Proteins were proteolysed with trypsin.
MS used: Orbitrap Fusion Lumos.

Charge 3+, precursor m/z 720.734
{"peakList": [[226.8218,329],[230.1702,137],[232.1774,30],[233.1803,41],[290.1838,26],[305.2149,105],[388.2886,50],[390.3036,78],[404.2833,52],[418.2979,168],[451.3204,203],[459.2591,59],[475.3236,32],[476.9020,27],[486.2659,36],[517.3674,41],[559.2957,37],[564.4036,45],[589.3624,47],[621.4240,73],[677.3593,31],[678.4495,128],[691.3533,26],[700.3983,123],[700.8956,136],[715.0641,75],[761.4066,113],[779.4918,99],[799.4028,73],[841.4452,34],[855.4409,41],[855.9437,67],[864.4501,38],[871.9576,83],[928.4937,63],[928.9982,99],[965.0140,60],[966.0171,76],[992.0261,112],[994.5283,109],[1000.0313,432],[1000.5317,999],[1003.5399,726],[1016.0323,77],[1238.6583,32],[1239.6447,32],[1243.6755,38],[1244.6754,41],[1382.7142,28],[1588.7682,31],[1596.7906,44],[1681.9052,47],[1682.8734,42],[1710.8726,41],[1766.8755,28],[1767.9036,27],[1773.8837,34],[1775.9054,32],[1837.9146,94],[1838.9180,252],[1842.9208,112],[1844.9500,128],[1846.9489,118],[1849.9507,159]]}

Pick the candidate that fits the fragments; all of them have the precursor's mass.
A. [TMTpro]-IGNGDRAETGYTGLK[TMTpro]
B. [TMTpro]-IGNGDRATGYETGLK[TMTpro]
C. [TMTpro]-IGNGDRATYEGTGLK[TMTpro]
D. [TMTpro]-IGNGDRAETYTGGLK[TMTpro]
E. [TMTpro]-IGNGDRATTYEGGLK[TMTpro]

D.

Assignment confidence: firm
Fragment annotation: 451.3204 is y1, 564.4036 is y2, 621.4240 is y3, 678.4495 is y4, 779.4918 is y5, 1243.6755 is y9, 700.3983 is y10++, 871.9576 is y14++, 418.2979 is b1, 475.3236 is b2, 589.3624 is b3, 761.4066 is b5, 459.2591 is b6++, 559.2957 is b8++, 691.3533 is b10++, 1596.7906 is b13, 855.4409 is b14++, 486.2659 is b7-NH3++, 390.3036 is a1, 715.0641 is parent-NH3+++, 305.2149 is cleaved tag, 700.8956 is y10++ M+1, 855.9437 is b14++ M+1, 1244.6754 is y9 M+1